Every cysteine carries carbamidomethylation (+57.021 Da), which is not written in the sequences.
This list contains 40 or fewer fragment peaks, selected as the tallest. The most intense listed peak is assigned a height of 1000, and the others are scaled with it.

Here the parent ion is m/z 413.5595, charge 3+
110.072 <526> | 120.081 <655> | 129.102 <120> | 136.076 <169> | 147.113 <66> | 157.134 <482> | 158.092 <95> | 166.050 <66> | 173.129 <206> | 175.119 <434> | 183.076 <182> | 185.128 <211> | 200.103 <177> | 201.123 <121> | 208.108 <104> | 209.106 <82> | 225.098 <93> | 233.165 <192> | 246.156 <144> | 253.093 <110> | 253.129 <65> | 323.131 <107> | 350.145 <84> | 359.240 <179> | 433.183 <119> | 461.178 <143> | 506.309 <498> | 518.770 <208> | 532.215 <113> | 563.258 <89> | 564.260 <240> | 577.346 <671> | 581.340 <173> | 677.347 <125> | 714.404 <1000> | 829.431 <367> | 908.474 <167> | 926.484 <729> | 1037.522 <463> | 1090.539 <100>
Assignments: 110.07 Imm-H, 120.08 Imm-F, 157.13 a2, 158.09 y1-NH3, 175.12 y1, 185.13 b2, 200.10 int. AQ, 225.10 int. DH-CO, 246.16 y2, 253.09 int. DH, 350.15 int. PDH, 359.24 y3, 506.31 y4, 518.77 y9-H2O^2, 577.35 y5, 714.40 y6, 829.43 y7, 908.47 y8-H2O, 926.48 y8, 1037.52 y9-NH3
Peptide candidates:
1. LAQPDHAFLAR, probability 99%
Mods: none | Calculated mass: 1237.6568 Da | Precursor mass error: -0.1 ppm | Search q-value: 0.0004 | Source protein: Nuclear pore complex protein Nup160 homolog (LOC118281740, A0A9R0DLG1) | Residues: 1073-1083 | Organism: Spodoptera frugiperda | Precursor neutral mass: 1237.657 Da | Residues whose order the peaks leave open: L1-A2

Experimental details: Species listed for the study: Spodoptera frugiperda and Trichoplusia ni. Conditions of this sample: strain: Sf21; material: cells; extract: tryptic peptides, high pH reversed-phase prefractionated; method: MaxQuant Andromeda peak list, HCD FTMS. Protease: trypsin. The peak lists were processed by MaxQuant, which moves fragments of known charge to their 1+ m/z.